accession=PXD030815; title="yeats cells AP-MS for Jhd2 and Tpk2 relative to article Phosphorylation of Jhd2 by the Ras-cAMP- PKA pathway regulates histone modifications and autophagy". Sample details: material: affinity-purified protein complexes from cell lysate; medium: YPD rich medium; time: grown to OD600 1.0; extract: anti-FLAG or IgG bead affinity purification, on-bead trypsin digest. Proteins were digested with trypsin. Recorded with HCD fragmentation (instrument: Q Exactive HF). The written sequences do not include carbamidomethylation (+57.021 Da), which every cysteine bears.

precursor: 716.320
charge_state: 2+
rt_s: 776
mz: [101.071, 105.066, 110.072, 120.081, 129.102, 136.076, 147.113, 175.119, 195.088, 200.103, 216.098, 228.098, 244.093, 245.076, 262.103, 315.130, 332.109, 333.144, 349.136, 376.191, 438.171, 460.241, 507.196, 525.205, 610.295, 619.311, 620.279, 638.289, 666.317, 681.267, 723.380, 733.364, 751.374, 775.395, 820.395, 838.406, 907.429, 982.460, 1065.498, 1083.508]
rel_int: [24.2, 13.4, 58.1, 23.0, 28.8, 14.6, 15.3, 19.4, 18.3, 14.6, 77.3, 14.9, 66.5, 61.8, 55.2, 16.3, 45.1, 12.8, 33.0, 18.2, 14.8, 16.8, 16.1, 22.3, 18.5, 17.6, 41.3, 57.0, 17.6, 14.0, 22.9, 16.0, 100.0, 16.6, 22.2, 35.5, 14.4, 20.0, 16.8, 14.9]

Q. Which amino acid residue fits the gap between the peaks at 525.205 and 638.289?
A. The match is leucine or isoleucine (L/I): gap 113.084, residue mass 113.084.

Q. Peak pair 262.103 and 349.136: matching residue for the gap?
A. The residue matching the gap of 87.033 is serine (S), residue mass 87.032.

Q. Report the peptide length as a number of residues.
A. Its length is 14 residues.

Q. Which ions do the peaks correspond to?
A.
y2+	262.103
y3+	349.136
y7+	681.267
y9+	907.429
b2+	195.088
b4+	438.171
b5+	525.205
b6+	638.289
b7+	751.374
b7++	376.191
b8+	838.406
b10+	982.460
b11+	1083.508
y2-H2O+	244.093
y2-NH3+	245.076
y3-NH3+	332.109
b6-H2O+	620.279
b7-H2O+	733.364
b8-H2O+	820.395
b11-H2O+	1065.498
a6+	610.295
a7+	723.380
SQ internal	216.098
Imm-Q	101.071
Imm-H	110.072

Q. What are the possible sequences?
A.
  HGENSLLSSGTSQD (near certain)

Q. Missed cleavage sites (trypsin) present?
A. None were missed.

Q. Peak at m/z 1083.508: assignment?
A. Identity of m/z 1083.508: b11+ - the first 11 residues (HGENSLLSSGT), charge 1+.

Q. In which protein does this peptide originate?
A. ATP-dependent 6-phosphofructokinase subunit alpha (PFK1, P16861), residues 46 to 59.